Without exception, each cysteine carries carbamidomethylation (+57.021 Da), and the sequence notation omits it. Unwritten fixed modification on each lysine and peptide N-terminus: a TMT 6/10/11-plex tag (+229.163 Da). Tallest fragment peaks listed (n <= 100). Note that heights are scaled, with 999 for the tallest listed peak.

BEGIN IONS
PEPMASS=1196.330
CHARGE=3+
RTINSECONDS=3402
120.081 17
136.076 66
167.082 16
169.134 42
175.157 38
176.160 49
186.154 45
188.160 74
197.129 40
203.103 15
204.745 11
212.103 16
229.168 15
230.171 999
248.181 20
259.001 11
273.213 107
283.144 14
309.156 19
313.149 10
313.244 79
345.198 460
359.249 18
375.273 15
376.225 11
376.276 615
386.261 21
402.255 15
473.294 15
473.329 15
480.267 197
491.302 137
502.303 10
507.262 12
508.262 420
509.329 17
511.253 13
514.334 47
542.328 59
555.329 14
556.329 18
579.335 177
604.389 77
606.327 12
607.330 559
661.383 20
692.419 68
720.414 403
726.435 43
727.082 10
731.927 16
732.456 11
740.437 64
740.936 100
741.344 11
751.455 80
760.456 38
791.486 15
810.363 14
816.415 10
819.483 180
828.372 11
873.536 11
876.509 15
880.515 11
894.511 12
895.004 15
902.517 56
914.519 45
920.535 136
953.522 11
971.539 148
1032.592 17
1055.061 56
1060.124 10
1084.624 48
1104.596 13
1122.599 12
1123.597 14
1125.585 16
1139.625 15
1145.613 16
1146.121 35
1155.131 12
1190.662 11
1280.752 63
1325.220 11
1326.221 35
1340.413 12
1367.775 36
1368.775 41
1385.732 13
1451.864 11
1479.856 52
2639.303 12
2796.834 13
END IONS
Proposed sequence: DYVIVTW(ox)KPPNTTTESPVIGYFIDK
Estimated confidence: 0.75
Neutral mass: 3585.968 Da
What each peak is:
mz,ion
120.081,Imm-F
136.076,Imm-Y
169.134,int. PV-CO
197.129,int. PV
203.103,int. TT
212.103,int. PN
230.171,tag ion
309.156,int. PPN
313.149,int. PNT
345.198,b1
359.249,y1-NH3
376.225,int. YVI
376.276,y1
473.294,y2-H2O
480.267,a2
491.302,y2
508.262,b2
511.253,int. PPNTT
579.335,a3
604.389,y3
607.330,b3
661.383,int. TW(ox)K
692.419,a4
720.414,b4
731.927,b8-NH3 2+
740.437,b8 2+
740.936,b8 2+ 13C
751.455,y4
760.456,int. VTW(ox)K
791.486,a5
819.483,b5
894.511,b11 2+
902.517,b6-H2O
914.519,y5
920.535,b6
953.522,y6-H2O
971.539,y6
1084.624,y7
1104.596,b7-H2O
1122.599,b7
1123.597,b7 13C
1145.613,b16-NH3 2+
1146.121,b16-NH3 2+ 13C
1190.662,precursor-NH3 3+
1280.752,y9
1325.220,y19-H2O 2+
1367.775,y10
1368.775,y10 13C
1451.864,a8
1479.856,b8

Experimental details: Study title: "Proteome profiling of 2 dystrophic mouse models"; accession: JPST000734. The biological material was derived from Mus musculus. Sample details: strain: C57BL/6 background; material: tibialis anterior muscle; health: mixed: healthy and Duchenne muscular dystrophy models; time: 16 weeks of age; multiplexed genotypes: wild type, mdx, mdx52 (3 mice each); fraction: IEF fraction 52. The protease used was trypsin. Precursors were fragmented using HCD; instrument: Q Exactive.